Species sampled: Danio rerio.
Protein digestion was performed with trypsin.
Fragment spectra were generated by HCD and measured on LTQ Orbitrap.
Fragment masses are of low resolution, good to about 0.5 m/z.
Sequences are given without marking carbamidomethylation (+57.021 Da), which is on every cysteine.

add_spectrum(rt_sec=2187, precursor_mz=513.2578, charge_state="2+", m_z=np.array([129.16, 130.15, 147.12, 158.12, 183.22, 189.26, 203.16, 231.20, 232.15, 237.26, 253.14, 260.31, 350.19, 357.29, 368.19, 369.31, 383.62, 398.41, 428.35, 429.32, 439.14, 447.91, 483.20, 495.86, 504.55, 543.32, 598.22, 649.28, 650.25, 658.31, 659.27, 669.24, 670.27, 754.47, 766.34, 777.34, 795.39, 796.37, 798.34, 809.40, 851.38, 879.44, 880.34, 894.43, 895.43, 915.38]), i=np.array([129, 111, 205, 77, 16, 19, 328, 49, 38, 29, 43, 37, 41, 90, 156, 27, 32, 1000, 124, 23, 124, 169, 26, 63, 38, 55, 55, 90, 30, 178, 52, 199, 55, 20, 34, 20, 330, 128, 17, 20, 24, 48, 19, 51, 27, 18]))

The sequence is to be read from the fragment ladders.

The precursor's neutral mass is 1024.501 Da, given m/z 513.2578 and charge 2+.

Start at 19.018 (water plus a proton) and follow the y series from the C-terminus:
y1 147.12: +128.10 = K/Q
y2 260.31: +113.19 = L/I
y3 357.29: +96.98 = P
y4 428.35: +71.06 = A
y5 543.32: +114.97 = D
y6 658.31: +114.99 = D
y7 795.39: +137.08 = H
y8 894.43: +99.04 = V
Gap between the last y ion and the whole peptide (MH+): 131.08 = M

For the b series, read from the N-terminus and start from a proton (1.007):
b2 231.20: +230.19 = a gap that may be D + D, or E + T, or M + V (this step gives no order)
b3 368.19: +136.99 = H
b4 483.20: +115.01 = D
b5 598.22: +115.02 = D
b6 669.24: +71.02 = A
b7 766.34: +97.10 = P
b8 879.44: +113.10 = L/I
Spacing between the final b ion and MH+ minus water: 128.06 = K/Q

matched_peptide = MVHDDAPLK; calculated_mass = 1024.501 Da. The mass differences alone cannot distinguish L from I or K from Q.

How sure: firm
Matched peaks:
- y1-H2O, 129.16
- y1, 147.12
- a2, 203.16
- b2, 231.20
- y2, 260.31
- b3-H2O, 350.19
- y3, 357.29
- b3, 368.19
- b3 13C, 369.31
- y7 2+, 398.41
- y4, 428.35
- y4 13C, 429.32
- y8 2+, 447.91
- b4, 483.20
- y5, 543.32
- b5, 598.22
- y6, 658.31
- y6 13C, 659.27
- b6, 669.24
- b6 13C, 670.27
- b7, 766.34
- y7-H2O, 777.34
- y7, 795.39
- y7 13C, 796.37
- a8, 851.38
- b8, 879.44
- b8 13C, 880.34
- y8, 894.43
- y8 13C, 895.43